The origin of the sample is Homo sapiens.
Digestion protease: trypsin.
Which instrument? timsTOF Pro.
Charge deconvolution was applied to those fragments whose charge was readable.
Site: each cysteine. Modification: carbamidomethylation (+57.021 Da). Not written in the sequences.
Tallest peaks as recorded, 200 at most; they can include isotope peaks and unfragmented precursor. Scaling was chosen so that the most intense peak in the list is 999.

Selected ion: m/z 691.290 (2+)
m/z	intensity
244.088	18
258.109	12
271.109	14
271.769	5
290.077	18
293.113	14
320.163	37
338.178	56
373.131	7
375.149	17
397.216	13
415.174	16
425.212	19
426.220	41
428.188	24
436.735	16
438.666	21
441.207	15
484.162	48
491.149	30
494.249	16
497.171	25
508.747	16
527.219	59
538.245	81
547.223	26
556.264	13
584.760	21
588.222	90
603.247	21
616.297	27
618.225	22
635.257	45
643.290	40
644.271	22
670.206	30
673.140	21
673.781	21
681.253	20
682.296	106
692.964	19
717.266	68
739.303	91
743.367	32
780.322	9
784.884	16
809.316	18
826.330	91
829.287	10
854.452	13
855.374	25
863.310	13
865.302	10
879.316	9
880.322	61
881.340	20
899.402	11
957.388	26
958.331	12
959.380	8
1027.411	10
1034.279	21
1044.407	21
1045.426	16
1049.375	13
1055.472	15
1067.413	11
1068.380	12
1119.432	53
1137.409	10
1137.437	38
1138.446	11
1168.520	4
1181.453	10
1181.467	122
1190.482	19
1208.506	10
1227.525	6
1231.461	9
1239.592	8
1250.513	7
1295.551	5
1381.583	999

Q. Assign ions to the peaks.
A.
ion	m/z
b3	338.178
b4	425.212
b8++	428.188
y5	527.219
b5-H2O	538.245
b5	556.264
b6	643.290
precursor-H2O++	682.296
y7	739.303
y8-NH3	809.316
y8	826.330
b8	855.374
y9	957.388
y10	1044.407
y11	1181.467
b12-H2O	1208.506
y12-H2O	1250.513
precursor	1381.583

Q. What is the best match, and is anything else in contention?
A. LSHSMSPDAQDGH [99%]

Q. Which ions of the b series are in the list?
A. b3, b4, b5, b6 and b8.

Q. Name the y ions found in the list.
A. y5, y7, y8, y9, y10 and y11.

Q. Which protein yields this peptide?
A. Cordon-bleu protein-like 1 (COBLL1, Q53SF7), residues 1116 to 1128.